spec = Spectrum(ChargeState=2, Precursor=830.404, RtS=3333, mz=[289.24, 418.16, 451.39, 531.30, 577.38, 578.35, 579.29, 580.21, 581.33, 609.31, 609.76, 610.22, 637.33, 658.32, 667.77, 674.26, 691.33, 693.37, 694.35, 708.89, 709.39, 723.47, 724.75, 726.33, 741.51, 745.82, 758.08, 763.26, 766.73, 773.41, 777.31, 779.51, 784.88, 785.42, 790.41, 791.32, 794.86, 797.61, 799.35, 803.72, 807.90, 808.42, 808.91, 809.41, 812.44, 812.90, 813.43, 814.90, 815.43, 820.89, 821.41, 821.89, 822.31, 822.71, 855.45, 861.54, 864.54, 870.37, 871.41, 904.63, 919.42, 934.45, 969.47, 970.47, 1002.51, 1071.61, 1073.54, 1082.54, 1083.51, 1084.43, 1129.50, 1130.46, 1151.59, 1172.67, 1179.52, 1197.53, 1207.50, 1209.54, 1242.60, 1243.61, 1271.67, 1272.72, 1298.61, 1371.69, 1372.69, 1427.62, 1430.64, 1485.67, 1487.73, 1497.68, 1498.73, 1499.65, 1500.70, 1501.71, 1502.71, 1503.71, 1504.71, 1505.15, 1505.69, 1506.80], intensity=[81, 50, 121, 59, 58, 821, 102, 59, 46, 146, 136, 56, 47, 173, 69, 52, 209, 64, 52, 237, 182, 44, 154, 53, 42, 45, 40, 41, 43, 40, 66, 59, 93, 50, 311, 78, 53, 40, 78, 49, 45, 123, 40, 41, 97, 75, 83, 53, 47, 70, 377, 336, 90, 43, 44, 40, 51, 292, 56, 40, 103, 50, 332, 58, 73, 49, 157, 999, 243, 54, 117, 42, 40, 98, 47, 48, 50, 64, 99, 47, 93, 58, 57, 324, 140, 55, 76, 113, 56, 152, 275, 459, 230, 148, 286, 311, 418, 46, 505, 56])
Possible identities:
1) [+304.2071]-GTDYEVC[+57.0215]IENR (confidence 99%)
Modified residues: a TMTpro tag on the N-terminus and carbamidomethylation on C7
Theoretical neutral mass: 1658.7895 Da
Intensity explained: 43%
Precursor neutral mass: 1658.793 Da
Order not fixed by the main ion series: none
Ions assigned: y2 289.24; y3 418.16; y4 531.30; y5 691.33; y6 790.41; y7 919.42; y8 1082.54; y9 1197.53; y10 1298.61; b3 578.35; b4 741.51; b5 870.37; b6 969.47; b7 1129.50; b8 1242.60; b9 1371.69; b10 1485.67; y5-NH3 674.26; y6-NH3 773.41; y7-H2O++ 451.39; y9-H2O 1179.52; b4-H2O 723.47; parent-H2O++ 821.41; b3 iso1 579.29; y6 iso1 791.32; b5 iso1 871.41; b6 iso1 970.47; y8 iso1 1083.51; b7 iso1 1130.46; b8 iso1 1243.61; b9 iso1 1372.69

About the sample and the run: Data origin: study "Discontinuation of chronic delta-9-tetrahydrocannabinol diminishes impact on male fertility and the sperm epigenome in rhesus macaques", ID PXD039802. The sample material stems from Macaca mulatta. Conditions of this sample: run type: fraction series; material: seminal fluid; mixed conditions: pre-THC, moderate THC, heavy THC and post-discontinuation samples plus pooled reference. For digestion, trypsin was used. Measured on Orbitrap Fusion. Fragment m/z values are accurate only to about 0.5.